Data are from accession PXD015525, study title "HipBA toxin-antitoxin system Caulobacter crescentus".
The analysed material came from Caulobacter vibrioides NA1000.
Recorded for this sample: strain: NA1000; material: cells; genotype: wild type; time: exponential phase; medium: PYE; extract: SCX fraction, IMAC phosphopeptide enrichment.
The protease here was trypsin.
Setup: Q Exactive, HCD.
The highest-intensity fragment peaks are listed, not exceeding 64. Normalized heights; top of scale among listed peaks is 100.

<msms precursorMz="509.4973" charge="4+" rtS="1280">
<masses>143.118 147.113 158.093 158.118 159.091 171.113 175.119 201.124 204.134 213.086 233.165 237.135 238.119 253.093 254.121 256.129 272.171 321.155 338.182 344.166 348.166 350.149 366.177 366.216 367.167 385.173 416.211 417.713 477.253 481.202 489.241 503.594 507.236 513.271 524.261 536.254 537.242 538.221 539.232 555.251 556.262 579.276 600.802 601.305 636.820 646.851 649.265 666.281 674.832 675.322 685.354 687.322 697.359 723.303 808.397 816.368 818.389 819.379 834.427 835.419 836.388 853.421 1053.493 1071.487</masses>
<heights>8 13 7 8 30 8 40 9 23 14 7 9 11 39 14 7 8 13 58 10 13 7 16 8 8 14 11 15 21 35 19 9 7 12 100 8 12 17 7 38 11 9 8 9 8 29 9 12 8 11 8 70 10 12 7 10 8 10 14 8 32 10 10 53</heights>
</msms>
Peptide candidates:
1. HDLDGQGLKPGTEYWYR (99%)
Explained intensity: 64% | Bonds covered: 13 of 16 | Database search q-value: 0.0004 | Source protein: Alkaline phosphatase (CCNA_00487, A0A0H3C5Z5) | Protein positions: 100-116 | Species: Caulobacter vibrioides | Neutral mass: 2033.960 Da | Stretches of unproven order: H1-D2, P10-T12
Explained peaks: 143.118 [internal GL-CO], 158.093 [y1-NH3], 159.091 [immonium W], 171.113 [internal GL], 175.119 [y1], 238.119 [internal PGT-H2O], 253.093 [b2], 254.121 [y3-NH3^2], 256.129 [internal PGT], 321.155 [y2-NH3], 338.182 [y2], 344.166 [y4^2], 348.166 [b3-H2O], 350.149 [internal YW], 366.177 [b3], 385.173 [internal PGTE], 481.202 [b4], 507.236 [y3-NH3], 524.261 [y3], 536.254 [y8^2], 538.221 [b5], 601.305 [b12-H2O^2], 649.265 [b6-NH3], 666.281 [b6], 674.832 [b13^2], 685.354 [y11^2], 687.322 [y4], 723.303 [b7], 808.397 [a8], 816.368 [y5], 818.389 [b8-H2O], 836.388 [b8], 1071.487 [y8]